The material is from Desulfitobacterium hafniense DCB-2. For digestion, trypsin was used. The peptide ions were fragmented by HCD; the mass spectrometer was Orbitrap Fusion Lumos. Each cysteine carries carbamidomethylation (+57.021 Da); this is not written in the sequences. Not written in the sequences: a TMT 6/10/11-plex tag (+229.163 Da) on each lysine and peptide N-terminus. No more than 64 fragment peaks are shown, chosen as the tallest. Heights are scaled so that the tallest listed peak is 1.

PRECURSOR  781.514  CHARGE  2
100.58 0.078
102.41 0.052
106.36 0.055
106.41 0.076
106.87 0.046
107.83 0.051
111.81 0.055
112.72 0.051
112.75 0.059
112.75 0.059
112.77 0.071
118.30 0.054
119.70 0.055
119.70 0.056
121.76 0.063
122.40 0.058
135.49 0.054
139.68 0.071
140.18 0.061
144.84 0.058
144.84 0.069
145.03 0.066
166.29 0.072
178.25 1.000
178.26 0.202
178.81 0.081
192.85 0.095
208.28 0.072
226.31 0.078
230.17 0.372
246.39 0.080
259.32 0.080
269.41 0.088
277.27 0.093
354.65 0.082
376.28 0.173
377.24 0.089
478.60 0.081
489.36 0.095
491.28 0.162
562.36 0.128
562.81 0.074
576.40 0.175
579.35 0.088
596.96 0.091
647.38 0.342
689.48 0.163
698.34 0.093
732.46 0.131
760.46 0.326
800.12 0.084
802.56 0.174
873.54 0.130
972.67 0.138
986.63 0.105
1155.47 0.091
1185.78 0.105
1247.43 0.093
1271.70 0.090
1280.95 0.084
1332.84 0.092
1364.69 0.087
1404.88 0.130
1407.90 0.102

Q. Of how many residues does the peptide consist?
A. It contains 11 residues.

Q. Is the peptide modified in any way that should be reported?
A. No reportable modification.

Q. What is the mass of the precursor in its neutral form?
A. Neutral mass: 1561.013 Da; formula: (m/z − 1.00728) × 2.

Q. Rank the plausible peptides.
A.
  FGGVGIILSLK: confident, 99%

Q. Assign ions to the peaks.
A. 230.17: intact tag, 376.28: y(1), 377.24: b(1), 489.36: y(2), 491.28: b(3), 576.40: y(3), 647.38: b(5), 689.48: y(4), 732.46: a(6), 760.46: b(6), 802.56: y(5), 873.54: b(7), 972.67: y(7), 986.63: b(8), 1185.78: y(10)